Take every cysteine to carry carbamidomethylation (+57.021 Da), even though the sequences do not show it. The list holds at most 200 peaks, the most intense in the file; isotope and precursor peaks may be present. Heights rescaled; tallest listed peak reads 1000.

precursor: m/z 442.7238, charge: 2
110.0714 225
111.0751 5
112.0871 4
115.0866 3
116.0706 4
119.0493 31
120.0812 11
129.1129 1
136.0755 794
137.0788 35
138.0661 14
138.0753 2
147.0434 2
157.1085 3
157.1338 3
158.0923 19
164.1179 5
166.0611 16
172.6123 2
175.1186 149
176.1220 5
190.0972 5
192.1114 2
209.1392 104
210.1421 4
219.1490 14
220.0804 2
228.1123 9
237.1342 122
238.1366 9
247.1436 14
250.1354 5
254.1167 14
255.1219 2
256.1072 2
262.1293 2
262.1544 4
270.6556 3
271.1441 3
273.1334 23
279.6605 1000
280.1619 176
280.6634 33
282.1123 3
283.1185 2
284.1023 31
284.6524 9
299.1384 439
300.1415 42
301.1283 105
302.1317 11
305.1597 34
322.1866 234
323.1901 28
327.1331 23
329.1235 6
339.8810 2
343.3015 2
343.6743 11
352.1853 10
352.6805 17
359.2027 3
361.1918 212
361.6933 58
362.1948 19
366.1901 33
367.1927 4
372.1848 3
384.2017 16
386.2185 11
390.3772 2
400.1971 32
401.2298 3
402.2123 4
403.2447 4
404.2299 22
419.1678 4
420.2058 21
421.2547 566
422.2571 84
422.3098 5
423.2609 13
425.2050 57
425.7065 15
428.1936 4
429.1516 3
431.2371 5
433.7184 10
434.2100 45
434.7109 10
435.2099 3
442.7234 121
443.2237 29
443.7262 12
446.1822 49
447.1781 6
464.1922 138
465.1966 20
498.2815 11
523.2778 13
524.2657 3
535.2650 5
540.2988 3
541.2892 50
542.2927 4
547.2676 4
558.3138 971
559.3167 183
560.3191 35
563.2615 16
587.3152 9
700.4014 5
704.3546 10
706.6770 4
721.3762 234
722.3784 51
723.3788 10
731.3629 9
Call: YYHVFR
Confidence: 98%
Elemental formula: C44H57N11O9 | Mass error: -1.2 ppm
Peak annotations: 175.1186 = y1; 322.1866 = y2; 421.2547 = y3; 558.3138 = y4; 279.6605 = y4++; 721.3762 = y5; 361.1918 = y5++; 327.1331 = b2; 464.1922 = b3; 563.2615 = b4; 157.1085 = y1-H2O; 158.0923 = y1-NH3; 305.1597 = y2-NH3; 403.2447 = y3-H2O; 404.2299 = y3-NH3; 540.2988 = y4-H2O; 541.2892 = y4-NH3; 271.1441 = y4-NH3++; 704.3546 = y5-NH3; 352.6805 = y5-NH3++; 446.1822 = b3-H2O; 299.1384 = a2; 535.2650 = a4; 433.7184 = p-H2O++; 434.2100 = p-NH3++; 442.7234 = p++; 209.1392 = internal-HV-CO; 219.1490 = internal-VF-CO; 237.1342 = internal-HV; 247.1436 = internal-VF; 273.1334 = internal-YH-CO; 301.1283 = internal-YH; 384.2017 = internal-HVF; 400.1971 = internal-YHV; 547.2676 = internal-YHVF; 110.0714 = immonium H; 112.0871 = immonium R-NH3; 120.0812 = immonium F; 129.1129 = immonium R; 136.0755 = immonium Y; 111.0751 = immonium H iso1; 137.0788 = immonium Y iso1; 176.1220 = y1 iso1; 210.1421 = internal-HV-CO iso1; 238.1366 = internal-HV iso1; 280.1619 = y4++ iso1; 280.6634 = y4++ iso2; 300.1415 = a2 iso1; 302.1317 = internal-YH iso1; 323.1901 = y2 iso1; 361.6933 = y5++ iso1; 362.1948 = y5++ iso2; 422.2571 = y3 iso1; 423.2609 = y3 iso2; 434.7109 = p-NH3++ iso1; 435.2099 = p-NH3++ iso2; 443.2237 = p++ iso1; 443.7262 = p++ iso2; 465.1966 = b3 iso1; 542.2927 = y4-NH3 iso1; 559.3167 = y4 iso1; 560.3191 = y4 iso2; 722.3784 = y5 iso1; 723.3788 = y5 iso2

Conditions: The origin of the sample is Homo sapiens. Digestion of the proteins employed trypsin. The fragmentation method was HCD.